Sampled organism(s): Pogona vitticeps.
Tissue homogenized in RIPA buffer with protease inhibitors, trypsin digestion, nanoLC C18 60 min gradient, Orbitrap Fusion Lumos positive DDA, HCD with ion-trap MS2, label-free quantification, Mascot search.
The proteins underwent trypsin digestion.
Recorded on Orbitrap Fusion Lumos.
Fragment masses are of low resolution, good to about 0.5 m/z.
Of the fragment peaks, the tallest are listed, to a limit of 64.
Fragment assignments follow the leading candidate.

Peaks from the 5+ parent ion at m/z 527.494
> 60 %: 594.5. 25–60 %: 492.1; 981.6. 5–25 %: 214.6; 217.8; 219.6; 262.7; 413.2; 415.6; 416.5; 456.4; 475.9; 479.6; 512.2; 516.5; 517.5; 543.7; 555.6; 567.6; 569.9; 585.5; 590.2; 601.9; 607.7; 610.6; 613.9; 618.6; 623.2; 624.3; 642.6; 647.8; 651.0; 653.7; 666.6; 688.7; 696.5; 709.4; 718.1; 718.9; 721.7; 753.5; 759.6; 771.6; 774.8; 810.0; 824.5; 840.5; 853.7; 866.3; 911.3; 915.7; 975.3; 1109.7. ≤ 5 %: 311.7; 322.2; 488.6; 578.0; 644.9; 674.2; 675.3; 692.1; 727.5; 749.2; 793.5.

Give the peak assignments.
y5 (415.6); b4-NH3 (456.4); y6 (543.7); y11++ or b5-NH3 (555.6); y7 (642.6); y14++ (718.1); y8-H2O or y22-H2O+++ (753.5); y22+++ or b21+++ (759.6); y8 (771.6); y15++ (774.8); y17++ (853.7); y18++ (911.3); y19++ (975.3); y10 (981.6)

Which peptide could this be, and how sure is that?
FNPNVLKDSALSTHKPIEVKGPGGK - 0.99

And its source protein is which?
LIM domain-binding protein 3 isoform X5 (LDB3, A0A6J0UQT4), residues 122 to 146.

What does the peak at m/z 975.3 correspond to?
The annotation at m/z 975.3 is y19++, which stands for the last 19 residues (KDSALSTHKPIEVKGPGGK), charge 2+.

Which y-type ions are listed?
y5, y6, y7, y8, y10, y14, y15, y17, y18 and y19.